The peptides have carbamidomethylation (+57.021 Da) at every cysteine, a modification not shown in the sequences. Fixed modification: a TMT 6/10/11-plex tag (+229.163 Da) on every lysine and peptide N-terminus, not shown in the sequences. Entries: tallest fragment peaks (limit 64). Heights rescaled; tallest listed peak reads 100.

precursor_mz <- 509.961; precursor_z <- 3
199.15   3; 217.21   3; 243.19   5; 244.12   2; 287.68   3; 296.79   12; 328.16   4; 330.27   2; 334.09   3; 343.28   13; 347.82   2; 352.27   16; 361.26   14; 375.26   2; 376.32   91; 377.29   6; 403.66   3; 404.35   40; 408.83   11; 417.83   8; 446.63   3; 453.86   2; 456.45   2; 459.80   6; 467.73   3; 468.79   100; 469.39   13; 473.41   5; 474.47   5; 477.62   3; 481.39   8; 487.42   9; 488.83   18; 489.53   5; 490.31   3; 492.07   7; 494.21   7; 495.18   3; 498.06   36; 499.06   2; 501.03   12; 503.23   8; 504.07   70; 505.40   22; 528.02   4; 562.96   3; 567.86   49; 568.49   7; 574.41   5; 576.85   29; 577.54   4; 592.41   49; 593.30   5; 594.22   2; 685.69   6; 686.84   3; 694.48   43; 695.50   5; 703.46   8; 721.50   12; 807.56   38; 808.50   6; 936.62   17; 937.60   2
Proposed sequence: YSTLLESEK - 99%
Mods: only the fixed ones | Elemental formula: C63[13C]8H116N12[15N]2O22 | Theoretical neutral mass: 1526.8598 Da | Matched intensity: 76% | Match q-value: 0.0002 | Taxon: Homo sapiens | Observed mass: 1526.861 Da | Order taken from the database: Y1-T3
Annotation:
199.15   3 (unassigned); 217.21   3 (unassigned); 243.19   5 (unassigned); 244.12   2 (unassigned); 287.68   3 (unassigned); 296.79   12 (y3++); 328.16   4 (unassigned); 330.27   2 (unassigned); 334.09   3 (unassigned); 343.28   13 (unassigned); 347.82   2 (b4++); 352.27   16 (y4-H2O++); 361.26   14 (y4++); 375.26   2 (unassigned); 376.32   91 (y1); 377.29   6 (y1 isotope); 403.66   3 (unassigned); 404.35   40 (b5++); 408.83   11 (y5-H2O++); 417.83   8 (y5++); 446.63   3 (unassigned); 453.86   2 (unassigned); 456.45   2 (unassigned); 459.80   6 (unassigned); 467.73   3 (unassigned); 468.79   100 (b6++); 469.39   13 (unassigned); 473.41   5 (unassigned); 474.47   5 (y6++); 477.62   3 (unassigned); 481.39   8 (unassigned); 487.42   9 (y2-H2O); 488.83   18 (unassigned); 489.53   5 (unassigned); 490.31   3 (unassigned); 492.07   7 (unassigned); 494.21   7 (unassigned); 495.18   3 (unassigned); 498.06   36 (unassigned); 499.06   2 (unassigned); 501.03   12 (unassigned); 503.23   8 (unassigned); 504.07   70 (p-H2O+++); 505.40   22 (y2); 528.02   4 (unassigned); 562.96   3 (unassigned); 567.86   49 (b8-H2O++ or y8++); 568.49   7 (unassigned); 574.41   5 (y3-H2O); 576.85   29 (b8++); 577.54   4 (unassigned); 592.41   49 (y3); 593.30   5 (y3 isotope); 594.22   2 (unassigned); 685.69   6 (unassigned); 686.84   3 (unassigned); 694.48   43 (b4); 695.50   5 (b4 isotope); 703.46   8 (y4-H2O); 721.50   12 (y4); 807.56   38 (b5); 808.50   6 (b5 isotope); 936.62   17 (b6); 937.60   2 (b6 isotope)

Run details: The sample derives from Homo sapiens. Experimental condition: run type: fraction series; strain: Jurkat; material: cells; health: T-cell acute lymphoblastic leukemia cell line; time: 4 hours; tmt channels: vehicle (DMSO) x3, ALV1 1 µM, ALV2 1 µM; fraction: 20. Peptides were produced with trypsin as the protease. Mass spectrometer: Orbitrap Fusion Lumos. Fragmentation method: CID. Fragment m/z values are accurate only to about 0.5.